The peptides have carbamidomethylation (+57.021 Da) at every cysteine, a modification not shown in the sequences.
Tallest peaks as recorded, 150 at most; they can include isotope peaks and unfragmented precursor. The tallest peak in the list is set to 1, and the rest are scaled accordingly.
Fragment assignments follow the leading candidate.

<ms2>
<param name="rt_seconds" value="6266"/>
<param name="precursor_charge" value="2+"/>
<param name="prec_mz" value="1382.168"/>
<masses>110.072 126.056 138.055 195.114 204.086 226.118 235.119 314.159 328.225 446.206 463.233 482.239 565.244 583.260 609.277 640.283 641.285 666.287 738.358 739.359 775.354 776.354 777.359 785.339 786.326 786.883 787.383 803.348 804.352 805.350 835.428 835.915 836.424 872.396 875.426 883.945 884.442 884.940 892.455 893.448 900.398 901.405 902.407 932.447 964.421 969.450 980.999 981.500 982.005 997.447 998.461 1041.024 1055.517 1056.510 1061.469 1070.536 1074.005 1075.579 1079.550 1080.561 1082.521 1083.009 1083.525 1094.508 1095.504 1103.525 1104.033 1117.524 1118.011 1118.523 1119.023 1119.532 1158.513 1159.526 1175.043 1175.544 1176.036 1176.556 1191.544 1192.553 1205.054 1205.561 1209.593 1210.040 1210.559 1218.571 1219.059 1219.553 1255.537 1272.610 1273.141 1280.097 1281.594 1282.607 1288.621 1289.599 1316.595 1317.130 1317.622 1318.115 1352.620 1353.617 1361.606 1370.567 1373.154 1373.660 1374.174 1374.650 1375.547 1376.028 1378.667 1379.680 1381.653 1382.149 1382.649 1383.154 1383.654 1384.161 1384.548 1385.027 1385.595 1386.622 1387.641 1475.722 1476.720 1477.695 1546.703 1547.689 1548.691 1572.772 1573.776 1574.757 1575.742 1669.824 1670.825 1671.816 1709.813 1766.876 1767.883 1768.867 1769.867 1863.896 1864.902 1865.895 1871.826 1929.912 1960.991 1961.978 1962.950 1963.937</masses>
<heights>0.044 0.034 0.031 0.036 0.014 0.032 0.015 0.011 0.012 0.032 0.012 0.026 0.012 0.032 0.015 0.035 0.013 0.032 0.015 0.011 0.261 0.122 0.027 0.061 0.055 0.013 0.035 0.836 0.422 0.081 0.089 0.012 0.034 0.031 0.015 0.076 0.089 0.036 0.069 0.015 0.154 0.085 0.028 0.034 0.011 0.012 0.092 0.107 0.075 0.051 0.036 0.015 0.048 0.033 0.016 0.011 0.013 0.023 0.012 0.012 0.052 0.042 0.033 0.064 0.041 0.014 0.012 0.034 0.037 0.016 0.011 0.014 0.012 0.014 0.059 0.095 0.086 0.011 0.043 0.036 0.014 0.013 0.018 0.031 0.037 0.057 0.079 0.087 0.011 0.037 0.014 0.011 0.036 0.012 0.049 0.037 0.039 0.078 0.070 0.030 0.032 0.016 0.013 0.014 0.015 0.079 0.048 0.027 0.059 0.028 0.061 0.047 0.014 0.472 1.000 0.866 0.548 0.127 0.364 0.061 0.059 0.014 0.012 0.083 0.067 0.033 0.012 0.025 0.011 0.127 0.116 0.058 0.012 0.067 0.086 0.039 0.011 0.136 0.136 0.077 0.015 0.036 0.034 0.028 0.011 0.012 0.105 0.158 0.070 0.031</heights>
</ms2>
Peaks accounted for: 328.225 is y3, 835.428 is y8, 892.455 is y9, 1055.517 is y10, 1281.594 is y12, 1378.667 is y13, 1475.722 is y14, 738.358 is y14++, 1572.772 is y15, 786.883 is y15++, 1669.824 is y16, 1766.876 is y17, 883.945 is y17++, 1863.896 is y18, 1960.991 is y19, 980.999 is y19++, 446.206 is b4, 609.277 is b5, 666.287 is b6, 803.348 is b7, 900.398 is b8, 997.447 is b9, 1094.508 is b10, 1191.544 is b11, 1288.621 is b12, 1117.524 is b21++, 1175.043 is b22++, 1218.571 is b23++, 1316.595 is b25++, 785.339 is b7-H2O, 786.326 is b7-NH3, 1210.040 is b23-NH3++, 775.354 is a7, 1373.154 is p-H2O++, 1373.660 is p-NH3++, 195.114 is int. PP, 226.118 is int. PQ, 235.119 is int. HP, 583.260 is int. PQYGH, 110.072 is imm. H, 776.354 is a7 iso1, 777.359 is a7 iso2, 804.352 is b7 iso1, 805.350 is b7 iso2, 884.442 is y17++ iso1, 884.940 is y17++ iso2, 901.405 is b8 iso1, 902.407 is b8 iso2, 981.500 is y19++ iso1, 982.005 is y19++ iso2, 1095.504 is b10 iso1, 1175.544 is b22++ iso1, 1176.036 is b22++ iso2, 1192.553 is b11 iso1, 1282.607 is y12 iso1, 1374.174 is p-NH3++ iso1, 1379.680 is y13 iso1, 1476.720 is y14 iso1, 1573.776 is y15 iso1, 1670.825 is y16 iso1, 1671.816 is y16 iso2, 1767.883 is y17 iso1, 1864.902 is y18 iso1, 1865.895 is y18 iso2
Best match: YGPQYGHPPPPPPPPEYGPHADSPVL
Match confidence: very high, 99%
Molecular formula: C131H179N31O36 | Calculated mass: 2762.3129 Da | Protein: Heterogeneous nuclear ribonucleoprotein L (HNRNPL, P14866) | Protein's organism: Homo sapiens | Observed mass: 2762.321 Da

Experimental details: The sample under study is from Homo sapiens. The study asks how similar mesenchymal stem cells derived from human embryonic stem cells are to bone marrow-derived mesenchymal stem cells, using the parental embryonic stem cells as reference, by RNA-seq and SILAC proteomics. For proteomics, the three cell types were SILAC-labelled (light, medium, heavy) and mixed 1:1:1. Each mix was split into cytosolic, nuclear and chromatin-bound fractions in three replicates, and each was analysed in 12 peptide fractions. Sample conditions: material: cultured cells; method: SILAC triplex (light, medium, heavy), Q Exactive HCD DDA; mixed cell types: embryonic stem cells, embryonic stem cell-derived MSC, bone marrow-derived MSC; extract: chromatin-bound protein fraction; fraction: 4. Fragmentation used: HCD.